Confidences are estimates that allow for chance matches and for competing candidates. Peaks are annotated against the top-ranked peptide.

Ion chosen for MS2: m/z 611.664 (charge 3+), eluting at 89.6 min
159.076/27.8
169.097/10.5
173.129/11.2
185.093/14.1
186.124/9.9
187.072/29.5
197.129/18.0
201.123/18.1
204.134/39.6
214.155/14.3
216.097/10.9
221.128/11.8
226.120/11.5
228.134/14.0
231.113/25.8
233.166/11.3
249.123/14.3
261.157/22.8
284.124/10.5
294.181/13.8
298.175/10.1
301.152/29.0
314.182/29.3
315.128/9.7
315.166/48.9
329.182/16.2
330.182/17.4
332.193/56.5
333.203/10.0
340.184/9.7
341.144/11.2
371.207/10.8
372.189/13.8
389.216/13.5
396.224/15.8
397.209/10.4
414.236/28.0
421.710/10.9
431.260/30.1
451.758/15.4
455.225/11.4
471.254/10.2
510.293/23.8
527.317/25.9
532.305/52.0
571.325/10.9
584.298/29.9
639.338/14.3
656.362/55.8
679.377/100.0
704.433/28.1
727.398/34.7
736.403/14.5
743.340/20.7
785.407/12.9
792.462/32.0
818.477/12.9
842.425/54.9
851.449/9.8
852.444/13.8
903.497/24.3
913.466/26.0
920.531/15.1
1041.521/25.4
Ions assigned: 204.134 -> y2 +GK | 332.193 -> y3 +Q | 431.260 -> y4 +V | 532.305 -> y5 +T | 679.377 -> y6 +F | 792.462 -> y7 +I | 920.531 -> y8 +Q | 842.425 -> b7 | 421.710 -> b7++ | 913.466 -> b8 +A | 1041.521 -> b9 +Q | 186.124 -> y2-H2O | 314.182 -> y3-H2O | 315.166 -> y3-NH3 | 414.236 -> y4-NH3 | 903.497 -> y8-NH3 | 451.758 -> y8-H2O++ | 284.124 -> b2-H2O | 397.209 -> b3-H2O | 510.293 -> b4-H2O | 639.338 -> b5-H2O | 173.129 -> int TV-CO | 201.123 -> int TV | 221.128 -> int FT-CO | 228.134 -> int VQ | 231.113 -> int FT-H2O | 249.123 -> int FT | 315.128 -> int EAN | 329.182 -> int TVQ | 389.216 -> int QIF
Top candidate: K[Carboxymethyl]DLLEANAQIFTVQGK [likely]
Precursor neutral mass: 1831.970 Da

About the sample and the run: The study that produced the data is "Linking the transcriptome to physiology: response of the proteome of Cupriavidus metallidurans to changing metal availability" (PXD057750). Organism of origin: Cupriavidus metallidurans CH34. Sample details: medium: Tris-buffered mineral salt medium with sodium gluconate. The protease here was trypsin. Which instrument and fragmentation? Orbitrap Exploris 480 and HCD.